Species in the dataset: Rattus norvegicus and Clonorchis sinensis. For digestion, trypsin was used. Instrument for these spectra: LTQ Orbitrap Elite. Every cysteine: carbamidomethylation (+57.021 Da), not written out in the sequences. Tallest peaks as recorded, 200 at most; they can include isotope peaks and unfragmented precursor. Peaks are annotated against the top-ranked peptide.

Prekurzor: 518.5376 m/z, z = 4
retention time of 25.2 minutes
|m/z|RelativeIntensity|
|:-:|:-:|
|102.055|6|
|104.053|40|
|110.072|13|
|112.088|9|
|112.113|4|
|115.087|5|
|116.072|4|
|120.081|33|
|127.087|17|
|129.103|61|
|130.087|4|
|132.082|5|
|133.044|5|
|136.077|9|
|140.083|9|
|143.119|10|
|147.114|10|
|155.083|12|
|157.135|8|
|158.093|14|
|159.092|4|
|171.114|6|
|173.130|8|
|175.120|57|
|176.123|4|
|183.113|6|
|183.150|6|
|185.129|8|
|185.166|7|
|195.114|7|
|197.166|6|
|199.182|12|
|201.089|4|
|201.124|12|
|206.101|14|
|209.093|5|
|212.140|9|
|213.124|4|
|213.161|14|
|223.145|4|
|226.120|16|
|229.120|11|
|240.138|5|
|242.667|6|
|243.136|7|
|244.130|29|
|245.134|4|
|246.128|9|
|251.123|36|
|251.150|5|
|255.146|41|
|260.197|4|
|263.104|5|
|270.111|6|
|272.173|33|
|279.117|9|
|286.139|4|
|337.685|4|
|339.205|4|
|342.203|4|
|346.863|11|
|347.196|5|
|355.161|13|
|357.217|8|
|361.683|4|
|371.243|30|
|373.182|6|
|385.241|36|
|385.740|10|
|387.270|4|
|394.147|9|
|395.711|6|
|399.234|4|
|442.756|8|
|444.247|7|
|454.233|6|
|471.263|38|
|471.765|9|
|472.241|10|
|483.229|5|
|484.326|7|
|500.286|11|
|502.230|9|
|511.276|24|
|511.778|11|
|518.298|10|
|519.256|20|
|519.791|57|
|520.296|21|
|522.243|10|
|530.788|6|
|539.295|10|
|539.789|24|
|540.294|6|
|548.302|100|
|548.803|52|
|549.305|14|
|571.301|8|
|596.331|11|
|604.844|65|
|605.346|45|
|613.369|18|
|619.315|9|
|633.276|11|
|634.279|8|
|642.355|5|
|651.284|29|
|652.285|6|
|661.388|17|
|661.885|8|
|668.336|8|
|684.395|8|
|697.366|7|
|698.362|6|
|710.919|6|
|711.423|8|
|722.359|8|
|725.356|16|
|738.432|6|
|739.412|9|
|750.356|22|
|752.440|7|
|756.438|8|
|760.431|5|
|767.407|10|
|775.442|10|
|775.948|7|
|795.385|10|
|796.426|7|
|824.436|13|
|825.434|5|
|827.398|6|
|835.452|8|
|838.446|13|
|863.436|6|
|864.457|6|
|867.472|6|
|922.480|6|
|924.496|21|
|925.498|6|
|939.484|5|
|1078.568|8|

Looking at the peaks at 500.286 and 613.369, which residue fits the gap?
The residue matching the gap of 113.083 is leucine or isoleucine (L/I), residue mass 113.084.

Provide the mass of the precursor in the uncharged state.
It comes to 2070.121 Da, via (m/z − 1.00728) × 4.

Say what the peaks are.
* 175.120 = y1 +R
* 272.173 = y2 +P
* 371.243 = y3 +V
* 500.286 = y4 +E
* 613.369 = y5 +L
* 385.241 = y6++ +R
* 442.756 = y7++ +D
* 471.263 = y8++ +G
* 346.863 = y9+++ +P
* 548.302 = y10++ +G
* 604.844 = y11++ +L
* 661.388 = y12++ +I
* 710.919 = y13++ +V
* 775.442 = y14++ +E
* 279.117 = b2 +MF
* 394.147 = b3 +D
* 522.243 = b4 +K
* 651.284 = b5 +E
* 750.356 = b6 +V
* 863.436 = b7 +I
* 158.093 = y1-NH3
* 255.146 = y2-NH3
* 752.440 = y6-NH3
* 867.472 = y7-NH3
* 924.496 = y8-NH3
* 511.276 = y9-NH3++
* 1078.568 = y10-NH3
* 539.295 = y10-H2O++
* 539.789 = y10-NH3++
* 596.331 = y11-NH3++
* 633.276 = b5-H2O
* 251.123 = a2
* 722.359 = a6
* 127.087 = internal-GP-CO
* 143.119 = internal-LG-CO
* 155.083 = internal-GP
* 171.114 = internal-LG
* 185.166 = internal-VI-CO
* 201.124 = internal-EV-CO
* 213.161 = internal-VI
* 229.120 = internal-EV
* 243.136 = internal-LE
* 244.130 = internal-DK
* 263.104 = internal-FD
* 270.111 = internal-PGD
* 339.205 = internal-KEV-H2O
* 342.203 = internal-EVI
* 357.217 = internal-KEV
* 399.234 = internal-RLE
* 472.241 = internal-DKEV
* 668.336 = internal-PGDRLE
* 102.055 = immonium E
* 104.053 = immonium M
* 112.088 = immonium R-NH3
* 120.081 = immonium F
* 176.123 = y1 iso1
* 245.134 = internal-DK iso1
* 347.196 = y9+++ iso1
* 385.740 = y6++ iso1
* 471.765 = y8++ iso1
* 511.778 = y9-NH3++ iso1
* 540.294 = y10-NH3++ iso1
* 548.803 = y10++ iso1
* 549.305 = y10++ iso2
* 605.346 = y11++ iso1
* 634.279 = b5-H2O iso1
* 652.285 = b5 iso1
* 661.885 = y12++ iso1
* 711.423 = y13++ iso1
* 775.948 = y14++ iso1
* 925.498 = y8-NH3 iso1

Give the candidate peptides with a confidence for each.
MFDKEVILGPGDRLEVPR
Confidence: 99%

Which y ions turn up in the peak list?
y1, y2, y3, y4, y5, y6, y7, y8, y9, y10, y11, y12, y13 and y14.

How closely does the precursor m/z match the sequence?
Error +13.5 ppm vs. calculated m/z 518.5306.